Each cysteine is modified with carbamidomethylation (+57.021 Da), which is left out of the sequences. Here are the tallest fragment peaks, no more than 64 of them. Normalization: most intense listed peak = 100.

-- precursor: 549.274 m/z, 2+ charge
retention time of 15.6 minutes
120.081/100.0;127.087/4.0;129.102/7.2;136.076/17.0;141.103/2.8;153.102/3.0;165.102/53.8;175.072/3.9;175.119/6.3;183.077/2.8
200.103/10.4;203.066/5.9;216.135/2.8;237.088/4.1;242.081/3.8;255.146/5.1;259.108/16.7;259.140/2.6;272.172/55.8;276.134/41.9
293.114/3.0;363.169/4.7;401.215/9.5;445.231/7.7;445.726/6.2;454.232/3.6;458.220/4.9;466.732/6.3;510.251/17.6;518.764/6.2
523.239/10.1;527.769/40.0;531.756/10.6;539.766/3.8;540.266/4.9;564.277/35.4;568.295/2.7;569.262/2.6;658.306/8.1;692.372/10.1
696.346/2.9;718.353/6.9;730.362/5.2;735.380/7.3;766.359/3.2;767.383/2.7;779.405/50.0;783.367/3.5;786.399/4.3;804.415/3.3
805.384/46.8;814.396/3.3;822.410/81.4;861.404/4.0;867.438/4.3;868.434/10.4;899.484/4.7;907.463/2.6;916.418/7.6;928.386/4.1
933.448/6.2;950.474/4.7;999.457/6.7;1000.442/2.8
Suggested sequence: FQSK[+43.0058]YEPR (90%)
Mods: carbamylation on K4
Chemical formula: C49H72N14O15
Bonds covered: 7 of 7
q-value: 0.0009
Neutral mass: 1096.533 Da
Order not shown by the fragments: none
Peak labels:
120.081 immonium F
136.076 immonium Y
175.119 y1
255.146 y2-17
259.108 b2-17
259.140 internal SK[+43.0058]
272.172 y2
276.134 b2
293.114 internal YE
363.169 b3
401.215 y3
466.732 y7-18^2
540.266 precursor-18^2
564.277 y4
718.353 y5-17
735.380 y5
805.384 y6-17
822.410 y6
933.448 y7-17
950.474 y7

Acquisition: The material is from Homo sapiens. Sample conditions: material: colon biopsy tissue; clinical group: severe ulcerative colitis; treatment: none (no infliximab history). The protease here was trypsin. The instrument in this experiment was Orbitrap Exploris 480; ions were fragmented by HCD.